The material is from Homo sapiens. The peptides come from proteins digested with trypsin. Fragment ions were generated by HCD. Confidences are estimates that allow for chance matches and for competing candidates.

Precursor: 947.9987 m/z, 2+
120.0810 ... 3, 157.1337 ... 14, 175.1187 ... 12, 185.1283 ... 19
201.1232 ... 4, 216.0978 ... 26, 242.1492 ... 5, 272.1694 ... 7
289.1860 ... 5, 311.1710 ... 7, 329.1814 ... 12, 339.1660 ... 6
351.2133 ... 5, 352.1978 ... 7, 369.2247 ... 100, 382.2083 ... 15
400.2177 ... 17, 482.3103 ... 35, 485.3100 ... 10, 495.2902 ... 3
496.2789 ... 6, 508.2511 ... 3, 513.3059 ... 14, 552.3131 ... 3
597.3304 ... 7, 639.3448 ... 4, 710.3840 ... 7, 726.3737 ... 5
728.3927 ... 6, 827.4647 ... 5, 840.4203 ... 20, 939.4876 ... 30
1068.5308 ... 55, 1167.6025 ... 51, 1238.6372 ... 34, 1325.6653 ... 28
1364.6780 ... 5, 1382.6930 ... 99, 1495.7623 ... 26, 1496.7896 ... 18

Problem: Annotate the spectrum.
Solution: 175.1187 y1 +R, 272.1694 y2 +P, 369.2247 y3 +P, 482.3103 y4 +I, 597.3304 y5 +D, 726.3737 y6 +E, 840.4203 y7 +N, 939.4876 y8 +V, 1068.5308 y9 +E, 1167.6025 y10 +V, 1238.6372 y11 +A, 1325.6653 y12 +S, 1382.6930 y13 +G, 1495.7623 y14 +L, 185.1283 b2 +AL, 400.2177 b4 +SQ, 513.3059 b5 +L, 728.3927 b8 +GSA, 827.4647 b9 +V, 351.2133 y3-H2O, 352.1978 y3-NH3, 1364.6780 y13-H2O, 382.2083 b4-H2O, 495.2902 b5-H2O, 496.2789 b5-NH3, 552.3131 b6-H2O, 639.3448 b7-H2O, 710.3840 b8-H2O, 157.1337 a2, 485.3100 a5, 201.1232 internal LS, 216.0978 internal SQ, 242.1492 internal QL, 311.1710 internal LSQ-H2O, 329.1814 internal LSQ

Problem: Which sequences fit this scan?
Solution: ALSQLGSAVEVNEDIPPR - 0.99

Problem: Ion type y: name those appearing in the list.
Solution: y1, y2, y3, y4, y5, y6, y7, y8, y9, y10, y11, y12, y13 and y14.

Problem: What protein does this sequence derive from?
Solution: STAM-binding protein (STAMBP, O95630), residues 17 to 34.

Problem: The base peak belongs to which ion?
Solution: m/z 369.2247 is y3: the last 3 residues (PPR), charge 1+.

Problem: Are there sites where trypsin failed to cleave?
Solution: None were missed.